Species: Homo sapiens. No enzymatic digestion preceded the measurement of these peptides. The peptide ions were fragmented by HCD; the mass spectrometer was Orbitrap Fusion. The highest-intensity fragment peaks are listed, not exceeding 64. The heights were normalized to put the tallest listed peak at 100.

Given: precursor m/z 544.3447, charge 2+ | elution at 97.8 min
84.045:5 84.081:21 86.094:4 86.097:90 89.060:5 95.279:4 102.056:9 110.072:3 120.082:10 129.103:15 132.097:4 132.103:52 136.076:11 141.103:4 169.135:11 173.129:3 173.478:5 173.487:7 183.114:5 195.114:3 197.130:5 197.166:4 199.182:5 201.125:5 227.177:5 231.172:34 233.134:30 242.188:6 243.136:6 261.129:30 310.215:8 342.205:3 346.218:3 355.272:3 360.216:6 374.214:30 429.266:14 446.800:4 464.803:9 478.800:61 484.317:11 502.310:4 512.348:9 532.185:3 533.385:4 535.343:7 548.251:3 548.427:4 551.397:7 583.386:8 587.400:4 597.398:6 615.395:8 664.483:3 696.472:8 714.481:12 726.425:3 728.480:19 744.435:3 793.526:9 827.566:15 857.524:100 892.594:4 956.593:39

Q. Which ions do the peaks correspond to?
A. 84.045 is Imm-E-H2O, 84.081 is Imm-K-NH3, 86.097 is Imm-L/I, 102.056 is Imm-E, 132.103 is y1+, 197.130 is b2-CH4SO+, 199.182 is int. LI-CO, 227.177 is int. LI, 231.172 is y2+, 233.134 is a2+, 242.188 is int. IK, 243.136 is int. LE, 261.129 is b2+, 310.215 is b3-CH4SO+, 342.205 is y3-H2O+, 346.218 is a3+, 355.272 is int. LIK, 360.216 is y3+, 374.214 is b3+, 429.266 is b7++, 478.800 is b8++, 484.317 is int. KLLE, 502.310 is b4+, 512.348 is p-CH4SO++, 535.343 is p-H2O++, 551.397 is b5-CH4SO+, 587.400 is a5+, 615.395 is b5+, 664.483 is b6-CH4SO+, 696.472 is y6-H2O+, 714.481 is y6+, 728.480 is b6+, 793.526 is b7-CH4SO+, 827.566 is y7+, 857.524 is b7+, 892.594 is b8-CH4SO+, 956.593 is b8+

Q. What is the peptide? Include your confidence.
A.
- M[Oxidation]LIKLLEVL [0.99]